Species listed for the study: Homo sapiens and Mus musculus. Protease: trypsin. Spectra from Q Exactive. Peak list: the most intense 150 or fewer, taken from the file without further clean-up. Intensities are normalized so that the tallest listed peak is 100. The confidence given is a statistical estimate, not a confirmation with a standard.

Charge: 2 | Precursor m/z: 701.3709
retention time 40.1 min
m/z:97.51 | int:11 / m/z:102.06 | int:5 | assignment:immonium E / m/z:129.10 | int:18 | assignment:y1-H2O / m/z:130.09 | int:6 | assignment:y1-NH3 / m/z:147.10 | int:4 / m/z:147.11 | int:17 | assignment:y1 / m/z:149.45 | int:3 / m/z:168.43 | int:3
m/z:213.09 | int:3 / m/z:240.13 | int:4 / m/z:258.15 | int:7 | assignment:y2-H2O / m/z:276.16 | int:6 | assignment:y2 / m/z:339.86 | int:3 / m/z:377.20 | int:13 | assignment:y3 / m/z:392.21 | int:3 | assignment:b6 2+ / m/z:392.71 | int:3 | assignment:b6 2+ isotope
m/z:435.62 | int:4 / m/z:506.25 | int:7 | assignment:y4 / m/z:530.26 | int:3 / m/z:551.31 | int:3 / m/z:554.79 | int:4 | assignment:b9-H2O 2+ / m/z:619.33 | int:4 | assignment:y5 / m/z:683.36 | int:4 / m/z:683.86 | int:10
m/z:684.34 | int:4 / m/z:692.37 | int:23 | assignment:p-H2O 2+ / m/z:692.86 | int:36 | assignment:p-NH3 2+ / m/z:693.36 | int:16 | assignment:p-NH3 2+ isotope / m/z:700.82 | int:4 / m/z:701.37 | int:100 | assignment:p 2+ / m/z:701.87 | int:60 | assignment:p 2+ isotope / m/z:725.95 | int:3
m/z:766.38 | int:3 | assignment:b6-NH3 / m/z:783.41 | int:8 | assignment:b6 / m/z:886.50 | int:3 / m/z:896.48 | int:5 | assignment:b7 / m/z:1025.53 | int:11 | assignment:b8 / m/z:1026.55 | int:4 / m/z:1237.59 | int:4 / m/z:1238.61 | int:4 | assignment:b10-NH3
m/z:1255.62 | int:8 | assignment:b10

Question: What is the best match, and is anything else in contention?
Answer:
1) QLERQQLETEK (0.99)

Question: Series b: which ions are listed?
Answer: b6, b7, b8 and b10.

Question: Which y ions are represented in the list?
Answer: y1, y2, y3, y4 and y5.

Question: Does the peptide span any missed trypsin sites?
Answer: Missed sites: 1, after R4.